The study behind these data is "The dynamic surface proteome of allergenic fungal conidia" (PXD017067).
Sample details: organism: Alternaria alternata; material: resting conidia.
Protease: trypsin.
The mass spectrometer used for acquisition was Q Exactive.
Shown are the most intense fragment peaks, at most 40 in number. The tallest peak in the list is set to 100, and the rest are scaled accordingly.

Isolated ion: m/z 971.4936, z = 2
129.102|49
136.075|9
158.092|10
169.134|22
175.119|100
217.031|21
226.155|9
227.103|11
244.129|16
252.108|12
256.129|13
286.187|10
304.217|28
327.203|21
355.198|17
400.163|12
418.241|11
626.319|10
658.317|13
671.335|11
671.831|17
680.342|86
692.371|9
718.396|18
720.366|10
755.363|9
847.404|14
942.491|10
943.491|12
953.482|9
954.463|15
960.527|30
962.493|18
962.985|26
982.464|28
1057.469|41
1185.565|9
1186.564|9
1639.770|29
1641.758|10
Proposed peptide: TGPVIDHFDIEGSRDKR
Probability: 99%
Modifications: none; Monoisotopic mass: 1940.9704 Da; Share of listed intensity explained: 64%; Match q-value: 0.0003; From protein: NAD-specific glutamate dehydrogenase (AA0117_g5163, A0A177DJR7)
What each peak is: y1-NH3 (158.092) | y1 (175.119) | int. DK (244.129) | b3 (256.129) | y2-NH3 (286.187) | a4 (327.203) | b4 (355.198) | int. DHF (400.163) | y3 (418.241) | y11-H2O²⁺ (671.335) | y11-NH3²⁺ (671.831) | y11²⁺ (680.342) | a7 (692.371) | y6 (718.396) | b7 (720.366) | y8-NH3 (943.491) | a9 (954.463) | y8 (960.527) | prec-H2O²⁺ (962.493) | prec-NH3²⁺ (962.985) | b9 (982.464) | b15 (1639.770)